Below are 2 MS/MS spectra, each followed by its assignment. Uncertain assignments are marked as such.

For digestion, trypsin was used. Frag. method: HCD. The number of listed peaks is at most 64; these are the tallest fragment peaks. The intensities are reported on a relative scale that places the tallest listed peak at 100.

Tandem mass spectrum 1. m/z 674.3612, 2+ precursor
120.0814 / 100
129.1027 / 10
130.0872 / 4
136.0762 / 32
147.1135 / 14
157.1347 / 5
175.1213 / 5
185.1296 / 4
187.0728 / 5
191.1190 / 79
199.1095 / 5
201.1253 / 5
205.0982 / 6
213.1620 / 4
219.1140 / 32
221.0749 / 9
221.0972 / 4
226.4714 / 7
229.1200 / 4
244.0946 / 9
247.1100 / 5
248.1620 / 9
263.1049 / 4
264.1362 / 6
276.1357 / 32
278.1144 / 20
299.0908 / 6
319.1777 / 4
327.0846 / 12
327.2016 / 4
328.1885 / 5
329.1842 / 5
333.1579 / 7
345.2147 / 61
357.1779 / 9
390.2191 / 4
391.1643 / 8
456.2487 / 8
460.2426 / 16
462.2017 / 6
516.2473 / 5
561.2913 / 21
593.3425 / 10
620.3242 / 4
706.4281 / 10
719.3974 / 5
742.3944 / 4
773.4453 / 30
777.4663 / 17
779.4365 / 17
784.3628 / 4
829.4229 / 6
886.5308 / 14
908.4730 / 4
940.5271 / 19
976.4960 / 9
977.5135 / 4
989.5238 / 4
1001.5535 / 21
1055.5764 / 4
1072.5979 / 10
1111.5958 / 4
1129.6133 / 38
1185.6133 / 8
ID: AFGADLVLTDPTK
Reliability: 0.70
Not ruled out: AFGADLVITDPTK [0.30]
The I/L forms fit the peaks equally well.
Ion assignments, taking the likeliest candidate:
120.0814,imm(F)
129.1027,y1-H2O
130.0872,y1-NH3
147.1135,y1
187.0728,int AD
191.1190,a2
199.1095,int PT
201.1253,int DL-CO
205.0982,int FG
213.1620,int LV
219.1140,b2
229.1200,int DL
244.0946,int GAD
248.1620,y2
276.1357,b3
327.2016,y3-H2O
328.1885,y3-NH3
345.2147,y3
357.1779,int GADL
391.1643,int FGAD
460.2426,y4
462.2017,b5
561.2913,y5
773.4453,y7
886.5308,y8
1001.5535,y9
1055.5764,y10-NH3
1072.5979,y10
1111.5958,y11-H2O
1129.6133,y11

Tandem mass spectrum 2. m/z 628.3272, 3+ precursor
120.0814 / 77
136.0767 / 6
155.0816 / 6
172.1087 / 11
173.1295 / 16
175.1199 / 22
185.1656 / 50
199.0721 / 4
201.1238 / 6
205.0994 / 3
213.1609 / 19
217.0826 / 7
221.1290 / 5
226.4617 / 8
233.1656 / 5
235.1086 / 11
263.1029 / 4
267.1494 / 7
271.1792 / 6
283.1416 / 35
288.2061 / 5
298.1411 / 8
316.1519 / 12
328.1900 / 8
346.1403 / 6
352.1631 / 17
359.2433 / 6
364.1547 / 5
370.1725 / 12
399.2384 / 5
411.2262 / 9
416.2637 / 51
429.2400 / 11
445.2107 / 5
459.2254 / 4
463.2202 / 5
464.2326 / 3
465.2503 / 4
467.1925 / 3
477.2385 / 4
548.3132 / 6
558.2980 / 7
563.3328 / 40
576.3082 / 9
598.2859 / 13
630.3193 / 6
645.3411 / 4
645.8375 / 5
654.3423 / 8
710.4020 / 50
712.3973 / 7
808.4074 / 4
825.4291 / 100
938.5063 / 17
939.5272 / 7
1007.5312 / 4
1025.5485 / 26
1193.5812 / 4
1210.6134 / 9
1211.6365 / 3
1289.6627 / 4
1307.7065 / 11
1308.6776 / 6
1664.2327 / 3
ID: IVDTFPGQSIDFFGALR
Reliability: 0.50
Not ruled out: LVDTFPGQSIDFFGALR [0.50]
The I/L forms fit the peaks equally well.
Ion assignments, taking the likeliest candidate:
120.0814,imm(F)
155.0816,int PG
173.1295,int SI-CO
175.1199,y1
185.1656,a2
199.0721,int DT-H2O
201.1238,int SI
205.0994,int FG
213.1609,b2
217.0826,int DT
235.1086,int DF-CO
263.1029,int DF
271.1792,y2-NH3
283.1416,int PGQ
288.2061,y2
298.1411,int VDT-H2O
316.1519,int VDT
328.1900,b3
346.1403,int DTF-H2O
359.2433,y3
364.1547,int DTF
370.1725,int PGQS
399.2384,y4-NH3
411.2262,b4-H2O
416.2637,y4
429.2400,b4
463.2202,int VDTF
467.1925,int DFFG
548.3132,a5
558.2980,b5-H2O
563.3328,y5
576.3082,b5
598.2859,int PGQSID
645.3411,y12-H2O++
645.8375,y12-NH3++
654.3423,y12++
710.4020,y6
808.4074,y7-NH3
825.4291,y7
938.5063,y8
1007.5312,y9-H2O
1025.5485,y9
1193.5812,y11-NH3
1210.6134,y11
1289.6627,y12-H2O